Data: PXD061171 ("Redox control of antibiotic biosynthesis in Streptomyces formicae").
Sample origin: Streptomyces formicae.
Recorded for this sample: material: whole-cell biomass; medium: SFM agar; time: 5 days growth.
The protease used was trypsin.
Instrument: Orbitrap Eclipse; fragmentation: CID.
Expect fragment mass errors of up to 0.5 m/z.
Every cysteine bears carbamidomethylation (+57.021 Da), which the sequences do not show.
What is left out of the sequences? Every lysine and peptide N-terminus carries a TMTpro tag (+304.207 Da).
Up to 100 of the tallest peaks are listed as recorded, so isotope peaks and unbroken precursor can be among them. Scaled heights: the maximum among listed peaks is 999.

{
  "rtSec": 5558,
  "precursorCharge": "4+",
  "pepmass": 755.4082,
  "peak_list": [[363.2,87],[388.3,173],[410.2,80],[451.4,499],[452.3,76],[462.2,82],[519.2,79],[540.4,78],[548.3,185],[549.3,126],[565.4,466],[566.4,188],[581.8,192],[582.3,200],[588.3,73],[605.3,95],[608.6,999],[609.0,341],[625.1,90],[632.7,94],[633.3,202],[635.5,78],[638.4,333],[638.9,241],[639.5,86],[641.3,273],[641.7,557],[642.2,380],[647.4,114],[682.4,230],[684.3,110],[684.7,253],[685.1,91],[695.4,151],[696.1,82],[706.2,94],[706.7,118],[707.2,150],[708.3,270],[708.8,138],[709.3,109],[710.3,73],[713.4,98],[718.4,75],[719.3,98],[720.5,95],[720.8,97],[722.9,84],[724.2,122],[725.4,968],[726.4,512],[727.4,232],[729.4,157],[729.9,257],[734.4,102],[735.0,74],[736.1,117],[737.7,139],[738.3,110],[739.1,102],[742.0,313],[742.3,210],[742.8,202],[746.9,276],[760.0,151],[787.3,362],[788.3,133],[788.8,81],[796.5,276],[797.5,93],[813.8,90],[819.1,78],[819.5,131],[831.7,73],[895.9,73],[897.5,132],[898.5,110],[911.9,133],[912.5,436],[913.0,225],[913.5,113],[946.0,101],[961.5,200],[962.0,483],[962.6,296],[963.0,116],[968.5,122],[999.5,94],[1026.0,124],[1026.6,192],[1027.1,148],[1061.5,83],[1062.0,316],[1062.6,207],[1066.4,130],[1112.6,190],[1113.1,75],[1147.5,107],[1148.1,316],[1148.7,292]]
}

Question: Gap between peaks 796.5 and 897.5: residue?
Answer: The interval measures 101.0 and matches threonine (T), residue mass 101.0.

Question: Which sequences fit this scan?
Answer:
1. FTSFPDYLDKVEATACNK: very strong

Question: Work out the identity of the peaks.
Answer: y1 at 451.4, y2 at 565.4, y3 at 725.4, y4 at 796.5, y5 at 897.5, y6 at 968.5, b4 at 787.3, b6 at 999.5, b9²⁺ at 696.1, b10²⁺ at 912.5, b11²⁺ at 962.0, b12²⁺ at 1026.0, b13²⁺ at 1062.0, b15²⁺ at 1147.5, y2 isotope at 566.4, y3 isotope at 726.4, b4 isotope at 788.3, y4 isotope at 797.5

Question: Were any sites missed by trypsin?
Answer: 1 missed, following K10.